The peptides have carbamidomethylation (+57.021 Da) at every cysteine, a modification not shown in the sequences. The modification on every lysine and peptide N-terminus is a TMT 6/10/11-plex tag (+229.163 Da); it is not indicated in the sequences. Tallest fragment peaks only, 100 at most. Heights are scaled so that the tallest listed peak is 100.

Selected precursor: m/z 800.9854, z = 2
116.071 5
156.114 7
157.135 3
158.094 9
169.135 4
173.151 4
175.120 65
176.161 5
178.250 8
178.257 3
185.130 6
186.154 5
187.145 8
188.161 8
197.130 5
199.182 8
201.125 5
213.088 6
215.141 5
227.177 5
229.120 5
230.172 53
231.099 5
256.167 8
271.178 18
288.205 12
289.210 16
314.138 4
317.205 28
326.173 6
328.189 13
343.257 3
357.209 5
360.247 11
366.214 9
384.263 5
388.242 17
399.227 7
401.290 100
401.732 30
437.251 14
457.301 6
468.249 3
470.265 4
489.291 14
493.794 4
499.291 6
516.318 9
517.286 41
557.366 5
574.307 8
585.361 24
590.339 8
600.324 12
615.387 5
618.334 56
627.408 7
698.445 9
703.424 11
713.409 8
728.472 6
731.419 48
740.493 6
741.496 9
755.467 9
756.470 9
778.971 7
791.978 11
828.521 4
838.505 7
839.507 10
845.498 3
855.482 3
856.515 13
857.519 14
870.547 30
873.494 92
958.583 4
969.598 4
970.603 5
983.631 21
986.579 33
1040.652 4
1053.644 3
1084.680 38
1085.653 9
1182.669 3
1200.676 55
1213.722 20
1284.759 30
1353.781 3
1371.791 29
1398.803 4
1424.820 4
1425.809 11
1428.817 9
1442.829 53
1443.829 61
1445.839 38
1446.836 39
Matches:
#1 SAETIAALVDILR	99%
Modified residues: only the fixed ones
Molecular formula: C68[13C]4H126N17[15N]O22
Error: +10.2 ppm
Share of listed intensity explained: 65%
Backbone bonds with an ion: 11 of 12
Neutral mass: 1599.956 Da
Order not shown by the fragments: none
Peak labels: internal IA-CO (157.135) | y1-NH3 (158.094) | y1 (175.120) | internal IA (185.130) | internal TI-CO (187.145) | internal TI-H2O (197.130) | internal IL-CO (199.182) | internal DI-CO (201.125) | internal ET-H2O (213.088) | internal TI (215.141) | internal IL (227.177) | internal DI (229.120) | cleaved tag (230.172) | internal ET (231.099) | internal IAA (256.167) | y2-NH3 (271.178) | y2 (288.205) | a1 (289.210) | b1 (317.205) | internal LVD (328.189) | a2 (360.247) | y3-NH3 (384.263) | b2 (388.242) | internal ALVD (399.227) | y3 (401.290) | a3 (489.291) | y4-NH3 (499.291) | y4 (516.318) | b3 (517.286) | a4 (590.339) | b4-H2O (600.324) | y5 (615.387) | b4 (618.334) | a5 (703.424) | b5-H2O (713.409) | y6 (728.472) | b5 (731.419) | prec-H2O^2+ (791.978) | a7 (845.498) | b7-H2O (855.482) | y8 (870.547) | b7 (873.494) | a8 (958.583) | y9 (983.631) | b8 (986.579) | y10 (1084.680) | b9 (1085.653) | b10-H2O (1182.669) | b10 (1200.676) | y11 (1213.722) | y12 (1284.759)

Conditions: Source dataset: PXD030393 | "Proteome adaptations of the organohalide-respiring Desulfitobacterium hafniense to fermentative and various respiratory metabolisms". Source organism: Desulfitobacterium hafniense DCB-2. Sample conditions: strain: DCB-2; material: cells; extract: OFF-Gel peptide fraction; fraction: 01. Cleaved with trypsin. How were the spectra acquired? On Orbitrap Fusion Lumos, using HCD.